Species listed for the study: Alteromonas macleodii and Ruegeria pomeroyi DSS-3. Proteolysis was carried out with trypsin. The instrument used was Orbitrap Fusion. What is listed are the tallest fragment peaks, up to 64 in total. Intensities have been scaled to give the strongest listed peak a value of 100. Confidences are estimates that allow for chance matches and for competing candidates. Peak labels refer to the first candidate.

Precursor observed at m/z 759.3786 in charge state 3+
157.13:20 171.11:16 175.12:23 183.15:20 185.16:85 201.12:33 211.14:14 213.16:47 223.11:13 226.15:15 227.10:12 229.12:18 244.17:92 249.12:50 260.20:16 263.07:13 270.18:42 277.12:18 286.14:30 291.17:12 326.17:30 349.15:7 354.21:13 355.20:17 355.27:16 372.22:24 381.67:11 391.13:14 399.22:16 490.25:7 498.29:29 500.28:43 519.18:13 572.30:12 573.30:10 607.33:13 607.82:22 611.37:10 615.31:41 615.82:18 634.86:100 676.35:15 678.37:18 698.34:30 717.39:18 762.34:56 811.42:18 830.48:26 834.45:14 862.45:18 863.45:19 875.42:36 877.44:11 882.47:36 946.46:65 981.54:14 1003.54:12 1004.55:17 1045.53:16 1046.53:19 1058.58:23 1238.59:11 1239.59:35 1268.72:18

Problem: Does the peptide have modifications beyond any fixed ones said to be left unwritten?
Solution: Modified: yes (carbamidomethylation on C12 and oxidation on M16).

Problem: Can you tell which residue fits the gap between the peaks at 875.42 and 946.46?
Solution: A difference of 71.04 is observed; it matches alanine (A), residue mass 71.04.

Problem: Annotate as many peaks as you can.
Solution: [(185.16, "a2"), (213.16, "b2"), (226.15, "y2-H2O"), (244.17, "y2"), (270.18, "b3"), (286.14, "internal-GID"), (354.21, "y3-H2O"), (355.20, "y3-NH3"), (372.22, "y3"), (381.67, "y7++"), (391.13, "internal-M[Oxidation]DGA"), (399.22, "internal-IGID"), (498.29, "b5"), (500.28, "y5"), (611.37, "b6"), (615.31, "y6"), (698.34, "y7-CH4SO"), (762.34, "y7"), (811.42, "y8-CH4SO"), (875.42, "y8"), (882.47, "y9-CH4SO"), (946.46, "y9"), (981.54, "y10-CH4SO"), (1045.53, "y10"), (1046.53, "y10 isotope")]

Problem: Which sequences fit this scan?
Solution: VIGIDLGTTNSC[Carbamidomethyl]VAIM[Oxidation]DGAQPK - firm, 99%